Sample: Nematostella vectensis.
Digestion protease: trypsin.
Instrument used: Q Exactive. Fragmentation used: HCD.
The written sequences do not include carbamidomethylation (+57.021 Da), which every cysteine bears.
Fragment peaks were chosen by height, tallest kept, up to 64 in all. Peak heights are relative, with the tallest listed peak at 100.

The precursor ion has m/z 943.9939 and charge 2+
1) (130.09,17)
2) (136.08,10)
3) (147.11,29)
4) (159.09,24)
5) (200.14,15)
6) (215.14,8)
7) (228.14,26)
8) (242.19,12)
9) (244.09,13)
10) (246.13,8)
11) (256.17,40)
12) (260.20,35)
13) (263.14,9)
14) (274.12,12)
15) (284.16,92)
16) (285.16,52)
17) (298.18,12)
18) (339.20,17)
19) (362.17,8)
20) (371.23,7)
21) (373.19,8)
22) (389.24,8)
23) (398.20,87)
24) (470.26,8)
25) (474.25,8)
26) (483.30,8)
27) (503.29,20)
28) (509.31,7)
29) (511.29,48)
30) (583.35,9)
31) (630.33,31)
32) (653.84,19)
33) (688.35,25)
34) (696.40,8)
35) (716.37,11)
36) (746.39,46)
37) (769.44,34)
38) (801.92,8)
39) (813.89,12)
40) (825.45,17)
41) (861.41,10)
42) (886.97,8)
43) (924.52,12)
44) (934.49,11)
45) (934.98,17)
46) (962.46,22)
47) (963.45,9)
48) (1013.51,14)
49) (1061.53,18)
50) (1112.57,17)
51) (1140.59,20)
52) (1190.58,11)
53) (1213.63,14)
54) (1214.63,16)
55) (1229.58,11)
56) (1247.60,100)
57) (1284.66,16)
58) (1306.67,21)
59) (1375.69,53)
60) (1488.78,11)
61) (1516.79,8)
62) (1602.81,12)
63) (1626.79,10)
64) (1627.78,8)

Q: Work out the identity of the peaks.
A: 130.09 [y1-NH3], 147.11 [y1], 159.09 [immonium W], 200.14 [internal LN-CO], 228.14 [internal LN], 242.19 [y2-H2O], 244.09 [internal NE], 260.20 [y2], 285.16 [b3], 371.23 [y3-H2O], 389.24 [y3], 503.29 [y4], 688.35 [y12++], 746.39 [y6], 801.92 [y14++], 861.41 [y7], 886.97 [y16++], 934.98 [parent-H2O++], 962.46 [y8], 1061.53 [y9], 1190.58 [y10], 1229.58 [y11-H2O], 1247.60 [y11], 1375.69 [y12], 1488.78 [y13], 1602.81 [y14], 1627.78 [b15]

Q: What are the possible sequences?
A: [+43.0058]-AGLNIKGEVTDGWNEIK
Match probability: 0.90

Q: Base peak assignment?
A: Peak m/z 1247.60 -> y11: the last 11 residues (GEVTDGWNEIK), charge 1+.

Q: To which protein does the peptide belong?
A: ADF-H domain-containing protein (NEMVEDRAFT_v1g236923, A7S4X7), residues 2 to 18.

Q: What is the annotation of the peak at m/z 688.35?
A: m/z 688.35 = y12++; the last 12 residues (KGEVTDGWNEIK), charge 2+.

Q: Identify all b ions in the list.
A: b3 and b15.